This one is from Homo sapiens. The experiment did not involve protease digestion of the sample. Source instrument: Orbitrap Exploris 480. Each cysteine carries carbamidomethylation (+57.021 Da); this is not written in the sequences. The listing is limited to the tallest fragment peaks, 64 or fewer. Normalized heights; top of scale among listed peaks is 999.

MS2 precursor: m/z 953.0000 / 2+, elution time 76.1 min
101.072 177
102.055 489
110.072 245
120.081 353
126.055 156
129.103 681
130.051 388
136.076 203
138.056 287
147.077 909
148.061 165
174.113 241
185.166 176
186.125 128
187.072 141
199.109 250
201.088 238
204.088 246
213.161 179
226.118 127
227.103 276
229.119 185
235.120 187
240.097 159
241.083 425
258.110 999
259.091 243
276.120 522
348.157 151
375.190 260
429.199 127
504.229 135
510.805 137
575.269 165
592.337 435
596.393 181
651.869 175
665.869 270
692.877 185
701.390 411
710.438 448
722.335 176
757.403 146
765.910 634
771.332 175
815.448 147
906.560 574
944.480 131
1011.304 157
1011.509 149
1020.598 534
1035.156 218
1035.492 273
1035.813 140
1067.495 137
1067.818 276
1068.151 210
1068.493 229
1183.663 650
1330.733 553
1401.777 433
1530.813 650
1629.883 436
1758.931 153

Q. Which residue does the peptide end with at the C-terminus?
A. The residue is glutamine (Q).

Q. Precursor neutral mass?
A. 1903.985 Da, i.e. (m/z − 1.00728) × 2.

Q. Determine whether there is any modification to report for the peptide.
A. No, there is none to report.

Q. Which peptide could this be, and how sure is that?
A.
- LVLNRNPVNYFAEVEQ (confidence 99%)

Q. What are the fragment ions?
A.
* 101.07 = imm Q
* 102.06 = imm E
* 120.08 = imm F
* 130.05 = y1-17
* 136.08 = imm Y
* 147.08 = y1
* 185.17 = a2
* 201.09 = int(AE)
* 213.16 = b2
* 229.12 = int(EV)
* 258.11 = y2-18
* 259.09 = y2-17
* 276.12 = y2
* 348.16 = int(FAE)
* 375.19 = y3
* 429.20 = int(AEVE)
* 504.23 = y4
* 510.81 = b9^2
* 575.27 = y5
* 592.34 = b10^2
* 596.39 = b5
* 665.87 = b11^2
* 692.88 = b12-17^2
* 701.39 = b12^2
* 710.44 = b6
* 722.34 = y6
* 757.40 = b13-17^2
* 765.91 = b13^2
* 815.45 = b14^2
* 906.56 = b8
* 944.48 = parent-17^2
* 1020.60 = b9
* 1183.66 = b10
* 1330.73 = b11
* 1401.78 = b12
* 1530.81 = b13
* 1629.88 = b14
* 1758.93 = b15